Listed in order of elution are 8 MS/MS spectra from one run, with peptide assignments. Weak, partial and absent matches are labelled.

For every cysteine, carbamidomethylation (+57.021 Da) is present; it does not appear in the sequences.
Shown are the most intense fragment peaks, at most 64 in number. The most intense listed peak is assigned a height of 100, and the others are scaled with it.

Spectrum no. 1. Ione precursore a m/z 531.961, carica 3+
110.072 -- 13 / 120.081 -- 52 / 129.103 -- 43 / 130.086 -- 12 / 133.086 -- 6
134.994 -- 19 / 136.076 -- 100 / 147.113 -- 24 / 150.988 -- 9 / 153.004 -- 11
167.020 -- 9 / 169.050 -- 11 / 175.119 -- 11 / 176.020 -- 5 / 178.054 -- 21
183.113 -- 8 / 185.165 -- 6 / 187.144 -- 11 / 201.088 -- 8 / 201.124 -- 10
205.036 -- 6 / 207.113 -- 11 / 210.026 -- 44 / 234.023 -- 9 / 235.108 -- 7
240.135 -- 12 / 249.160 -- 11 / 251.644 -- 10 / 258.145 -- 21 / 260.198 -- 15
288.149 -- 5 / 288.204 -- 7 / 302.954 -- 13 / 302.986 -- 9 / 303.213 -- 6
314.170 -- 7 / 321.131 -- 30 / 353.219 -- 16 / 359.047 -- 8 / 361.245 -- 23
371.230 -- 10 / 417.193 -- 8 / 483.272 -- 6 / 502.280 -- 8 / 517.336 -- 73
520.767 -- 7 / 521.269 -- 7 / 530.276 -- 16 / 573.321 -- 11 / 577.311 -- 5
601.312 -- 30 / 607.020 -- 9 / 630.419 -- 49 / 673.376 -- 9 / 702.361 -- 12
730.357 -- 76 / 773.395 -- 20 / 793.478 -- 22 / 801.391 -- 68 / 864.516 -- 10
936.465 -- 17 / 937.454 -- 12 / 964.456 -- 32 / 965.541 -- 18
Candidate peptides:
1) MREIAEAYLGVTIK [0.99]
Chemical formula: C71H120N18O21S | Calculated mass: 1592.8596 Da | Order not fixed by the main ion series: M1-R2, G10-V11
Ion assignments: 147.113 y1 | 260.198 y2 | 361.245 y3 | 517.336 y5 | 630.419 y6 | 793.478 y7 | 864.516 y8 | 288.149 b2 | 417.193 b3 | 530.276 b4 | 601.312 b5 | 730.357 b6 | 801.391 b7 | 964.456 b8 | 129.103 y1-H2O | 130.086 y1-NH3 | 502.280 a4 | 573.321 a5 | 702.361 a6 | 773.395 a7 | 936.465 a8 | 183.113 int VT-H2O | 201.088 int AE | 201.124 int VT | 207.113 int AY-CO | 235.108 int AY | 240.135 int GVT-H2O | 258.145 int GVT | 314.170 int EIA | 371.230 int LGVT | 136.076 immonium Y

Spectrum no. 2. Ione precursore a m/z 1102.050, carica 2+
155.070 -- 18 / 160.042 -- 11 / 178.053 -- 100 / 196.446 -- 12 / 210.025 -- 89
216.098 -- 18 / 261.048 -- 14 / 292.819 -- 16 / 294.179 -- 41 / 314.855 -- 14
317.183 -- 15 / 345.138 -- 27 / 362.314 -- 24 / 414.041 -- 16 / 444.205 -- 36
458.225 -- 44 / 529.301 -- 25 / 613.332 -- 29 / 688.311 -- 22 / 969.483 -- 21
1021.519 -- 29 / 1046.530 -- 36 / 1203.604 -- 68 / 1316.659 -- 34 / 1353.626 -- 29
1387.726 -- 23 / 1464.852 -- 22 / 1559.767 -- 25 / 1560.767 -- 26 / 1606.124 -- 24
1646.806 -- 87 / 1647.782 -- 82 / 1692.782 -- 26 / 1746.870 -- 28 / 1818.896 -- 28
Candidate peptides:
1) ISQEVSGDALGEEFKGYVFK [0.45]
2) LSQEVSGDALGEEFKGYVFK [0.45]
Ion assignments (top candidate): 294.179 y2 | 613.332 y5 | 1203.604 y10 | 1387.726 y12 | 1559.767 y14 | 1646.806 y15 | 458.225 b4 | 1647.782 b16 | 345.138 int SQE | 444.205 int SQEV | 1560.767 y14 M+1

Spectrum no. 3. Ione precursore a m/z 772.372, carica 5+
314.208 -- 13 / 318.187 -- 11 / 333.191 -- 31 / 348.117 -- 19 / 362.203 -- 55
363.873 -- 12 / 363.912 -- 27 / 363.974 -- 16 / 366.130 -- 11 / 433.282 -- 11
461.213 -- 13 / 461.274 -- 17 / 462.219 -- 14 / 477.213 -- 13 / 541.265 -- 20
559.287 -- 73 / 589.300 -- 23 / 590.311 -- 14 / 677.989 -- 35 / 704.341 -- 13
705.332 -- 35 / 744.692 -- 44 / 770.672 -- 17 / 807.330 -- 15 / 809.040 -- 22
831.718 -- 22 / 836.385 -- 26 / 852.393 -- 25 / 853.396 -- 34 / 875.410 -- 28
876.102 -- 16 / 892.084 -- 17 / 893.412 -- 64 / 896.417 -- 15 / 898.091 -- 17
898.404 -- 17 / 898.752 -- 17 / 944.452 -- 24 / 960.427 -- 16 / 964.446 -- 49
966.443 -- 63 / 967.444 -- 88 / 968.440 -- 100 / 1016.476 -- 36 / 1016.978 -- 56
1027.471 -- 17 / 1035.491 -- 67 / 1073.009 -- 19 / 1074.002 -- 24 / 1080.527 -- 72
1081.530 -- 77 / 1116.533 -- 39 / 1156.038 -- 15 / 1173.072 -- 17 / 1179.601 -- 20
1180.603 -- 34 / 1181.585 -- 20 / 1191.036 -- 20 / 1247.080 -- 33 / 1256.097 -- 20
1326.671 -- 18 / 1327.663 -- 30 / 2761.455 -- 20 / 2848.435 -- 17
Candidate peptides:
1) SLLEEDAIRVGGTNHSHATQDLYDSIAAGNYPEWK [0.90]
Chemical formula: C168H253N47O58 | Calculated mass: 3856.8293 Da | Order not fixed by the main ion series: S1-L3, E4-A18, T19-D21, Y23-I26, N30-Y31, P32-E33, W34-K35
Ion assignments: 333.191 y2 | 559.287 y4 | 836.385 y6 | 893.412 y7 | 964.446 y8 | 1035.491 y9 | 314.208 b3 | 944.452 b18++ | 1116.533 b21++ | 744.692 b21+++ | 1173.072 b22++ | 704.341 y5-H2O | 705.332 y5-NH3 | 875.410 y7-H2O | 348.117 int YDS-H2O | 366.130 int YDS

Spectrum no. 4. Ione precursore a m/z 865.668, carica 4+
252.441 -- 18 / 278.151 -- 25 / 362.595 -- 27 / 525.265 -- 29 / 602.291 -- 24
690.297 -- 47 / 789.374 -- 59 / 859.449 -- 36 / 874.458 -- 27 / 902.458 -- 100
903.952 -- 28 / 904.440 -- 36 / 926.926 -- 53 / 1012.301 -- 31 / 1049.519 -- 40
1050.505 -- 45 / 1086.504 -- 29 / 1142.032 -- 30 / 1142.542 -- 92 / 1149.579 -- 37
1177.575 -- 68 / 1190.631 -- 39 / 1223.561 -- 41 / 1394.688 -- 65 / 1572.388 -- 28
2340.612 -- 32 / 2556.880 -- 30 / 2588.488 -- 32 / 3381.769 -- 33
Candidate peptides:
1) FRCPEVLFQPSFVGMEAAGIHETTYNSIMK [0.90]
Chemical formula: C155H235N39O45S3 | Calculated mass: 3458.6461 Da | Order not fixed by the main ion series: F1-E5, P10-V13, G14-I20, E22-I28, M29-K30
Ion assignments: 278.151 y2 | 1086.504 y9 | 1223.561 y10 | 926.926 y17++ | 1142.032 y21++ | 690.297 b5 | 789.374 b6 | 902.458 b7 | 1049.519 b8 | 525.265 b8++ | 1177.575 b9 | 874.458 a7 | 1149.579 a9

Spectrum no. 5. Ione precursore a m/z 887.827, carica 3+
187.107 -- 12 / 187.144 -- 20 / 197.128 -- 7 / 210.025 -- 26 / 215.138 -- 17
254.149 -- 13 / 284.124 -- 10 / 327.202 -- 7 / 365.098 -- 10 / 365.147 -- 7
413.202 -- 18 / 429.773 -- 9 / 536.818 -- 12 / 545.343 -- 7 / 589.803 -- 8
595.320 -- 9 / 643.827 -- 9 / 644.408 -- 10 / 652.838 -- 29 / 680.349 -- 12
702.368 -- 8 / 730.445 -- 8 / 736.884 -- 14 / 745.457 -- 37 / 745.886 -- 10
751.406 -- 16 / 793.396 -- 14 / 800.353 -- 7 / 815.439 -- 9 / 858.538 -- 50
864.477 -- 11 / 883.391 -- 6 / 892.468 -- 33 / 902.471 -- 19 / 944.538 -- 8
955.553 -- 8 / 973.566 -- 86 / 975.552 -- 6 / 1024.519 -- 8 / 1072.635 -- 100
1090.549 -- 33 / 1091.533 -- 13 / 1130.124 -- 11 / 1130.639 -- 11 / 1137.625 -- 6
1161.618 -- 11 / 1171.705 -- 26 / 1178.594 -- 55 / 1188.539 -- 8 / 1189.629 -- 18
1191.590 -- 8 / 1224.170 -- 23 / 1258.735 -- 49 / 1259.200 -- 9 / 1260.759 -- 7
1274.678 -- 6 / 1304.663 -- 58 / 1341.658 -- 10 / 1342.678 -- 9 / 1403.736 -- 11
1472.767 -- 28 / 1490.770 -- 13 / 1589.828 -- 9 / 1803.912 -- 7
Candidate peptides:
1) LTGMSFRVPTVDVSVVDLTVRLEK [0.99]
Chemical formula: C118H201N31O36S | Calculated mass: 2660.4571 Da | Order not fixed by the main ion series: G3-M4, S5-R7, P9-V11, R21-K24
Ion assignments: 545.343 y4 | 644.408 y5 | 745.457 y6 | 858.538 y7 | 429.773 y7++ | 973.566 y8 | 1072.635 y9 | 536.818 y9++ | 1171.705 y10 | 1258.735 y11 | 1130.124 y20++ | 1224.170 y22++ | 1274.678 y23++ | 215.138 b2 | 793.396 b7 | 892.468 b8 | 1189.629 b11 | 595.320 b11++ | 1304.663 b12 | 652.838 b12++ | 1403.736 b13 | 702.368 b13++ | 1490.770 b14 | 745.886 b14++ | 1589.828 b15 | 1803.912 b17 | 902.471 b17++ | 955.553 y8-H2O | 197.128 b2-H2O | 254.149 b3-H2O | 643.827 b12-H2O++ | 1472.767 b14-H2O | 736.884 b14-H2O++ | 187.144 a2 | 864.477 a8 | 187.107 int VS | 413.202 int PTVD

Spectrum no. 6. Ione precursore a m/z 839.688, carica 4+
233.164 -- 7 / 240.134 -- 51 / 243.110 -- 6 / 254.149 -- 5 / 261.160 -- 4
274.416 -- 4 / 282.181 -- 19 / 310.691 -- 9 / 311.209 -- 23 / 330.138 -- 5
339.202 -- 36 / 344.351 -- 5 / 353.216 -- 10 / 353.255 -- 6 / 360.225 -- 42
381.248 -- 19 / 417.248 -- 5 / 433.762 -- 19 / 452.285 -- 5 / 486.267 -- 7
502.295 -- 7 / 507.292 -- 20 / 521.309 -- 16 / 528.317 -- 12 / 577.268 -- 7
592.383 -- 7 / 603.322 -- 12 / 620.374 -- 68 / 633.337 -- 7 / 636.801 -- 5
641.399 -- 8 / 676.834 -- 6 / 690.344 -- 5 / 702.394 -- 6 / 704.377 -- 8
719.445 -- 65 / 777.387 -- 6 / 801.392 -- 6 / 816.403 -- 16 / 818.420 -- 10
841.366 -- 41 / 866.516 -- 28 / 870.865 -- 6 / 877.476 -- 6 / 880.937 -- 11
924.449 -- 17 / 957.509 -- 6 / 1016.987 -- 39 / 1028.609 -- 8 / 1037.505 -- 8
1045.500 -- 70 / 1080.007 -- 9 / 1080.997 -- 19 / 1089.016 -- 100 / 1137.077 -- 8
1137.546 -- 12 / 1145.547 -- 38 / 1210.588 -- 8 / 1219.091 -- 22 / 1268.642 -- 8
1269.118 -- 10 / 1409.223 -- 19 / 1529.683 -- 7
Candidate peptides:
1) TVPAAVPAIVFLSGGQSEEEATRNLNAMNQLK [0.90]
Chemical formula: C145H239N41O48S | Calculated mass: 3354.7242 Da | Order not fixed by the main ion series: T1-V6, P7-I9, G15-Q16, E19-L25, N29-K32
Ion assignments: 502.295 y4 | 633.337 y5 | 704.377 y6 | 818.420 y7 | 816.403 y14++ | 880.937 y15++ | 924.449 y16++ | 1016.987 y18++ | 1045.500 y19++ | 1089.016 y20++ | 1145.547 y21++ | 1219.091 y22++ | 1268.642 y23++ | 1409.223 y26++ | 801.392 y7-NH3 | 1080.007 y20-H2O++ | 1210.588 y22-NH3++ | 521.309 b6-H2O | 240.134 int PAA | 243.110 int GGQ | 282.181 int PAI | 330.138 int SGGQ | 339.202 int VPAA | 360.225 int IVF | 381.248 int VPAI | 507.292 int PAAVPA | 528.317 int PAIVF | 641.399 int PAIVFL

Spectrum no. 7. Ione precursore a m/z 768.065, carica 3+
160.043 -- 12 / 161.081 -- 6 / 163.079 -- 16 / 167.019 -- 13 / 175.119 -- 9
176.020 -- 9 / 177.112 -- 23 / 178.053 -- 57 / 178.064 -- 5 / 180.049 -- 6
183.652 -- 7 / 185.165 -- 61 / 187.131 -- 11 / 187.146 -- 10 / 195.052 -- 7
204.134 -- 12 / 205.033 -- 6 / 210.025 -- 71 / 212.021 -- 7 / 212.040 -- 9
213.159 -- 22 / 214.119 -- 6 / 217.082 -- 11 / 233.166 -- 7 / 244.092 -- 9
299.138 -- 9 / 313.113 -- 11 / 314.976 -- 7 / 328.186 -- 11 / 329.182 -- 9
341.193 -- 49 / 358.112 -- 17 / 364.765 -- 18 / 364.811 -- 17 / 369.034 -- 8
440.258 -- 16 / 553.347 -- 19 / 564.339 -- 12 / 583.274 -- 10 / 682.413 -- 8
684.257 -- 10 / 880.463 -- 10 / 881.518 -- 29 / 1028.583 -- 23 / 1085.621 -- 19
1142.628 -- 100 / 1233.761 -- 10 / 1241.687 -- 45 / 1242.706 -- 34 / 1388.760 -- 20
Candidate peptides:
1) LVDTNGAGDAFVGGFLSQLVHGK [0.99]
Chemical formula: C103H160N28O32 | Calculated mass: 2301.1753 Da | Order not fixed by the main ion series: L1-V2, T4-N5, G6-A10, L16-Q18, G22-K23
Ion assignments: 204.134 y2 | 341.193 y3 | 440.258 y4 | 553.347 y5 | 881.518 y8 | 1028.583 y9 | 1085.621 y10 | 1142.628 y11 | 1241.687 y12 | 1388.760 y13 | 880.463 y18++ | 213.159 b2 | 328.186 b3 | 583.274 b6-NH3 | 185.165 a2 | 214.119 int VGG | 217.082 int DT | 244.092 int AGD | 329.182 int LSQ

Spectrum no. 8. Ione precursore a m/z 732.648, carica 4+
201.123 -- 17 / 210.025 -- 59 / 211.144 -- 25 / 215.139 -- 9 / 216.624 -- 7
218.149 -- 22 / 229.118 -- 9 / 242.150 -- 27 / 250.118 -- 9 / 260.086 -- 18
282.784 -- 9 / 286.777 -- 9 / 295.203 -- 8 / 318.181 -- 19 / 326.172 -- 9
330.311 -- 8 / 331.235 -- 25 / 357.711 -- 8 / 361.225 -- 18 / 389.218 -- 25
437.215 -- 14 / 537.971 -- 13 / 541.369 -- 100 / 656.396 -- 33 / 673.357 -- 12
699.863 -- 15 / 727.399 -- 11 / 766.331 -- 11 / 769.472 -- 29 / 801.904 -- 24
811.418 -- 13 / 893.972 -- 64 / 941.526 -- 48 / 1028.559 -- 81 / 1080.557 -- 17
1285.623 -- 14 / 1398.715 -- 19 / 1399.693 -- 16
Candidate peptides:
1) ALGFIADEKSREVLQELSGDLDPIIAK [0.90]
Chemical formula: C130H215N33O43 | Calculated mass: 2926.5652 Da | Order not fixed by the main ion series: A1-G3, I5-E16, G19-D20, P23-I24, A26-K27
Ion assignments: 218.149 y2 | 331.235 y3 | 541.369 y5 | 656.396 y6 | 769.472 y7 | 941.526 y9 | 1028.559 y10 | 242.150 b3 | 389.218 b4 | 893.972 b16++ | 201.123 y2-NH3 | 699.863 b13-H2O++ | 361.225 a4 | 211.144 int PI | 229.118 int EV | 260.086 int SGD | 318.181 int LGF | 326.172 int LDP

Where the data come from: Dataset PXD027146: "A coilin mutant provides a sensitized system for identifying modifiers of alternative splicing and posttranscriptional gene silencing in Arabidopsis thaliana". Organism(s): Arabidopsis thaliana. Sample details: strain: Col-0; material: seedlings; time: 2 weeks old. Protease used: trypsin. Instrument: Q Exactive (fragmentation by HCD).